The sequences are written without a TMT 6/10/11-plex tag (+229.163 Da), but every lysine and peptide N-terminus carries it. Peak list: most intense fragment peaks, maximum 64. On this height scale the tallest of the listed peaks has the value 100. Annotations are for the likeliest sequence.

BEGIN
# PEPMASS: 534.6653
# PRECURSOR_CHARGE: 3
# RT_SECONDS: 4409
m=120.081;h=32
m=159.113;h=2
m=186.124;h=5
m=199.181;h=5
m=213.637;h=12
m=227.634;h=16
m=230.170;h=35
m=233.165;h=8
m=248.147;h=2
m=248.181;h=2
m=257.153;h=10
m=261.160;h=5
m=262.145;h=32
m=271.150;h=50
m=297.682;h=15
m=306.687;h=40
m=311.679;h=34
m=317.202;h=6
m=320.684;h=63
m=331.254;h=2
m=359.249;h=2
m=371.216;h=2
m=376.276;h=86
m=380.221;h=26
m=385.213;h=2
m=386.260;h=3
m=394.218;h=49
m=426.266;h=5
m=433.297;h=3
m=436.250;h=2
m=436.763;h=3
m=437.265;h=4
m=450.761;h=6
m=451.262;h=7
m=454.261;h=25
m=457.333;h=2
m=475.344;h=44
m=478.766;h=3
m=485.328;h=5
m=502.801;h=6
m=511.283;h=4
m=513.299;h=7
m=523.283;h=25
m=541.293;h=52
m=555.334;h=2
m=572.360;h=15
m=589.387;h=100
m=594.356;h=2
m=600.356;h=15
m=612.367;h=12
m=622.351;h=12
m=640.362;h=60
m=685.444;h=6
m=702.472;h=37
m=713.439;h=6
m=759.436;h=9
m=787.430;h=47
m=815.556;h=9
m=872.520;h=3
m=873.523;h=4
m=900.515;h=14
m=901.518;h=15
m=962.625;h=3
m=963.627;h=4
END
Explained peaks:
120.081 immonium F
227.634 b2++
230.170 tag ion
233.165 int(FL-CO)
261.160 int(FL)
262.145 b3-H2O++
271.150 b3++
311.679 b4-H2O++
317.202 b1
320.684 b4++
359.249 y1-NH3
376.276 y1
385.213 b5-H2O++
394.218 b5++
426.266 a2
436.250 b2-H2O
450.761 b6++
454.261 b2
457.333 y2-H2O
475.344 y2
513.299 a3
523.283 b3-H2O
541.293 b3
572.360 y3-NH3
589.387 y3
612.367 a4
622.351 b4-H2O
640.362 b4
685.444 y4-NH3
702.472 y4
759.436 a5
787.430 b5
815.556 y5
872.520 a6
873.523 a6 isotope
900.515 b6
901.518 b6 isotope
962.625 y6
963.627 y6 isotope
Shortlist: {"SHSVFLINVK": "99%"}
Modifications: only the fixed ones; Formula: C69[13C]8H126N16[15N]2O18; Intensity explained: 83%; Bond coverage: 9 of 9; Order taken from the database: none

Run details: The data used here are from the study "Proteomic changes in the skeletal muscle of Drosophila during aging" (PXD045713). Sample origin: Drosophila melanogaster. The sample: run type: fraction series; strain: w1118; material: thorax (skeletal muscle), male; mixed conditions: age 1 week and 8 weeks; fraction: 12. Digested with trypsin. MS2 spectra: HCD, acquired on Orbitrap Fusion.